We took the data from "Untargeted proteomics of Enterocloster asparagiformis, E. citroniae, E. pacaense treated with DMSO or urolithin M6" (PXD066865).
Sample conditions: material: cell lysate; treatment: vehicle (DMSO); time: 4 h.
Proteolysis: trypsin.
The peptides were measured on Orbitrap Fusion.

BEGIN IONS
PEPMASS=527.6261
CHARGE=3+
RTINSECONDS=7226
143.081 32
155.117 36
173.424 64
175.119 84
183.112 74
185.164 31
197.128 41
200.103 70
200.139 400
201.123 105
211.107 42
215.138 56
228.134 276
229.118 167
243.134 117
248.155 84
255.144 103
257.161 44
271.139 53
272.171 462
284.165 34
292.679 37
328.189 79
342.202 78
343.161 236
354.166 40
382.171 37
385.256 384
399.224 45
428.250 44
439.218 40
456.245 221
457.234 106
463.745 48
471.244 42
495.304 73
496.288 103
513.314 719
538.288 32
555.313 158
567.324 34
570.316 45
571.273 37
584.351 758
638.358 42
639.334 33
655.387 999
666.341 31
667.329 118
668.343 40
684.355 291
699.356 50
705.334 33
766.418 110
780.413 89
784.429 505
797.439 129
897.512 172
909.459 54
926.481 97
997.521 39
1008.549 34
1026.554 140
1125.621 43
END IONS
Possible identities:
1. NLDIVELEAAQLPR	low, 50%
2. NLDIVELEAAQIPR	low, 50%
Leucine and isoleucine cannot be told apart here.
Measured neutral mass: 1579.856 Da
Marked peaks for the leading candidate: 143.081 [AA internal]; 175.119 [y1]; 200.103 [AQ internal]; 200.139 [a2]; 201.123 [LD-CO internal]; 211.107 [b2-NH3]; 215.138 [EL-CO internal]; 228.134 [b2]; 229.118 [LD internal]; 243.134 [EL internal]; 255.144 [y2-NH3]; 257.161 [y4++]; 271.139 [AAQ internal]; 272.171 [y2]; 284.165 [y5-NH3++]; 292.679 [y5++]; 328.189 [DIV internal]; 342.202 [LDI internal]; 343.161 [b3]; 385.256 [y3]; 428.250 [a4]; 439.218 [b4-NH3]; 456.245 [b4]; 471.244 [VELE internal]; 495.304 [y4-H2O]; 496.288 [y4-NH3]; 513.314 [y4]; 538.288 [b5-NH3]; 555.313 [b5]; 567.324 [y5-NH3]; 584.351 [y5]; 638.358 [y6-NH3]; 655.387 [y6]; 666.341 [b6-H2O]; 667.329 [b6-NH3]; 684.355 [b6]; 766.418 [y7-H2O]; 780.413 [b7-NH3]; 784.429 [y7]; 797.439 [b7]; 897.512 [y8]; 909.459 [b8-NH3]; 926.481 [b8]; 997.521 [b9]; 1008.549 [y9-H2O]; 1026.554 [y9]; 1125.621 [y10]